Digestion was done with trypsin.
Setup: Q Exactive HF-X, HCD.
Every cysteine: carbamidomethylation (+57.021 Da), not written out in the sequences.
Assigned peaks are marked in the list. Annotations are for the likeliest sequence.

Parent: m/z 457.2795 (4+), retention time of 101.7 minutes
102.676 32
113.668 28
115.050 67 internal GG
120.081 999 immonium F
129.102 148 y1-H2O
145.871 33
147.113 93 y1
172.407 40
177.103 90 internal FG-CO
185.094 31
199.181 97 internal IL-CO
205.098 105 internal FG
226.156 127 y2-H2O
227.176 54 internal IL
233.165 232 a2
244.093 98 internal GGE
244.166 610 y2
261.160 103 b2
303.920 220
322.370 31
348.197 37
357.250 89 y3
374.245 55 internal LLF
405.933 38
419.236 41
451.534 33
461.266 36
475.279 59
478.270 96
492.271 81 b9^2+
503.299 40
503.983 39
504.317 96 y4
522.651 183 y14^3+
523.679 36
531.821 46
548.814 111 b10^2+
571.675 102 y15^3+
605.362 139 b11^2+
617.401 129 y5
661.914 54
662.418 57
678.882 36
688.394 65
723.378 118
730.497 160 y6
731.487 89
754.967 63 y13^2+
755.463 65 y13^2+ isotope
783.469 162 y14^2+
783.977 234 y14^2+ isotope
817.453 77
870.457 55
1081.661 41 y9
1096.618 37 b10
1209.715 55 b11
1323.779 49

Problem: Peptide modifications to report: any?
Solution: No, there is none to report.

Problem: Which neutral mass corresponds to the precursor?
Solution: 1825.089 Da, from (m/z − 1.00728) × 4.

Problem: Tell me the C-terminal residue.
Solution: The residue is lysine (K).

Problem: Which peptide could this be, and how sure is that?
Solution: IFGGEIKTHILLFLPK
Conf.: very strong
Runners-up: -